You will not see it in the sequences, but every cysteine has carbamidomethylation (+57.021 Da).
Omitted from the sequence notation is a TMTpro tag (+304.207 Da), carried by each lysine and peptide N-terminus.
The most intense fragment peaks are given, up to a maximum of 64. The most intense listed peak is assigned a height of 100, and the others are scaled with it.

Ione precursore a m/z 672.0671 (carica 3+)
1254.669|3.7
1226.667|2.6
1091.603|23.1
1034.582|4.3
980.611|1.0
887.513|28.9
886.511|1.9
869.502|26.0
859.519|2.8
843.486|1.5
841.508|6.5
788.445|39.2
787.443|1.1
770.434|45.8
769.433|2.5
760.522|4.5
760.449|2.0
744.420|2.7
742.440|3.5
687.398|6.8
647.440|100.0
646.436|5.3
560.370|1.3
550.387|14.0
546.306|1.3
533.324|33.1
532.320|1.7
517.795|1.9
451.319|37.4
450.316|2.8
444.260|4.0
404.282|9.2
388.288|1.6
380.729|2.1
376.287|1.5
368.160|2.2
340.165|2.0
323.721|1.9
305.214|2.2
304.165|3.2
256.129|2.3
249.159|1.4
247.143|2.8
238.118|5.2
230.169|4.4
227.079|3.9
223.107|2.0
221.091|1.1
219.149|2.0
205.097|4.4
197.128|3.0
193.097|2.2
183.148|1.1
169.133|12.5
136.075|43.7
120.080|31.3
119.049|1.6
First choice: VEPGTVFGYLPVK [0.99]
Modifications: only the fixed ones | Elemental formula: C84[13C]14H154N16[15N]4O24 | Theoretical neutral mass: 2013.1796 Da | Precursor mass error: -0.1 ppm | Matched intensity: 89% | Cleavages seen: 11 of 12 | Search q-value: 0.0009
Explained peaks: y1 = 451.319, y2 = 550.387, y3 = 647.440, y4 = 760.522, y6 = 980.611, b1 = 404.282, b2 = 533.324, b4 = 687.398, b5 = 788.445, b6 = 887.513, b7 = 1034.582, b8 = 1091.603, b9 = 1254.669, b5-H2O = 770.434, b6-H2O = 869.502, a1 = 376.287, a5 = 760.449, a6 = 859.519, a9 = 1226.667, internal PV-CO = 169.133, internal GY-CO = 193.097, internal PV = 197.128, internal FG = 205.097, internal VF-CO = 219.149, internal GY = 221.091, internal PGT-H2O = 238.118, internal VF = 247.143, internal PGT = 256.129, internal VFG = 304.165, internal FGY = 368.160, imm F = 120.080, imm Y = 136.075, intact tag = 305.214

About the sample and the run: Protein digestion was performed with trypsin. Data were collected on Orbitrap Exploris 480. The peak lists were processed by MaxQuant, which moves fragments of known charge to their 1+ m/z.